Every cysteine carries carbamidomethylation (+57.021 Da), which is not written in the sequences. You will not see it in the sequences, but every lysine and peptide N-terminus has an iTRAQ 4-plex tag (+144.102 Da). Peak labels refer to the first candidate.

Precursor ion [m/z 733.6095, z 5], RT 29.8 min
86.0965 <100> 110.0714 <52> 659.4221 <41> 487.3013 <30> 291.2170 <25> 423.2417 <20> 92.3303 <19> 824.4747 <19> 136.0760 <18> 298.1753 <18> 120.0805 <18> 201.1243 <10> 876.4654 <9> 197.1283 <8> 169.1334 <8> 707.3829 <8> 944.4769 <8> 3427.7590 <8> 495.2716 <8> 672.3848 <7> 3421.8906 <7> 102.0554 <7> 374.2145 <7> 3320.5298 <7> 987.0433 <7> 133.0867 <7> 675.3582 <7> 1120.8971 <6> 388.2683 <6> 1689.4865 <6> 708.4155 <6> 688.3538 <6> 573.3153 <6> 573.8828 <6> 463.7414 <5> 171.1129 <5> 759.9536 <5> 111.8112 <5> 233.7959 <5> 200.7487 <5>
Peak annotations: {"immonium L/I": 86.0965, "immonium E": 102.0554, "immonium H": 110.0714, "immonium Y": 136.0760, "internal-PV-CO": 169.1334, "internal-VA": 171.1129, "internal-PV": 197.1283, "internal-LS": 201.1243, "y1": 291.2170, "internal-LPS": 298.1753, "b2": 374.2145, "b3": 487.3013, "y5": 659.4221, "y15(2+)": 824.4747, "b8": 944.4769}
Potential peptides:
1. TQLPSGSELSLYDIAPVTPGVAVDLSHIPTAVK - tentative, 60%
2. something else - tentative, 40%
Observed mass: 3663.011 Da

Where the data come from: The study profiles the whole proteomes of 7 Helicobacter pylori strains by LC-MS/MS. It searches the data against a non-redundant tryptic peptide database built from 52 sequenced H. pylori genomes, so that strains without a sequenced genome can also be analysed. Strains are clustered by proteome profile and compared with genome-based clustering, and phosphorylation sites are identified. Proteins were cut into peptides with trypsin.